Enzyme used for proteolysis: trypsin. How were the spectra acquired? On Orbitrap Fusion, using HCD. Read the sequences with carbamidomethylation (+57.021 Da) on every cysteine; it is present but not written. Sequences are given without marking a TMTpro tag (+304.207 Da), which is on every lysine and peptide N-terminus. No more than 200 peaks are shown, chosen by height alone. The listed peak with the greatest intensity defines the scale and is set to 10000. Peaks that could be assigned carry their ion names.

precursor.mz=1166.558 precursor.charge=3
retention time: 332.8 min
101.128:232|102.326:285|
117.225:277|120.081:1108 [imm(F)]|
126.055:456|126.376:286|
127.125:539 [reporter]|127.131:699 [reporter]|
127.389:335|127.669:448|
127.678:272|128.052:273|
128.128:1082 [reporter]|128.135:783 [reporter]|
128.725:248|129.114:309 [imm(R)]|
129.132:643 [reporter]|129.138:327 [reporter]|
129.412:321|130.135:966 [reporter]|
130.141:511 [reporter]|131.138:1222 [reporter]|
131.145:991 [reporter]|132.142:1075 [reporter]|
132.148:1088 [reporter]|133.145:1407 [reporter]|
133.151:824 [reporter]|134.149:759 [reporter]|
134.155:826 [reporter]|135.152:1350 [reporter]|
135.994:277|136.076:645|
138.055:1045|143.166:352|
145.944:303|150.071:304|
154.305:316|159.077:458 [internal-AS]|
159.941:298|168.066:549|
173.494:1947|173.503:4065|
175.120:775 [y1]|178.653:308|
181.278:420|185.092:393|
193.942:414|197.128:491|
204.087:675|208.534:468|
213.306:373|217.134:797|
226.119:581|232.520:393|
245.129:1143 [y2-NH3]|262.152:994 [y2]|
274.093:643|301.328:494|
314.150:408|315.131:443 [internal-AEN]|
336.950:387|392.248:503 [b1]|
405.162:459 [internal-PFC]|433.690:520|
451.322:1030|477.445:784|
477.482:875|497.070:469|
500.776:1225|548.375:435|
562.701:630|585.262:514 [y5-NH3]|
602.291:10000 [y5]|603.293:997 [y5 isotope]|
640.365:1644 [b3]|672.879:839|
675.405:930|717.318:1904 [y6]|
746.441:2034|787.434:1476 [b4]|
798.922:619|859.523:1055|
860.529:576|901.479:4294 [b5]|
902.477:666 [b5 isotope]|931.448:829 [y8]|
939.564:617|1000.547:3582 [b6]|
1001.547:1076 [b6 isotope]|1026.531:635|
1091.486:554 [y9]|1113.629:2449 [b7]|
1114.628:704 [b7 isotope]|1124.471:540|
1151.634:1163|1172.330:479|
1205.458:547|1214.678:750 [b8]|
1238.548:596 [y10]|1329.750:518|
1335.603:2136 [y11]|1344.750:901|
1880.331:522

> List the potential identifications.
STFFNVLTNSQASAENFPFCTIDPNESR
Estimated confidence: near certain, 99%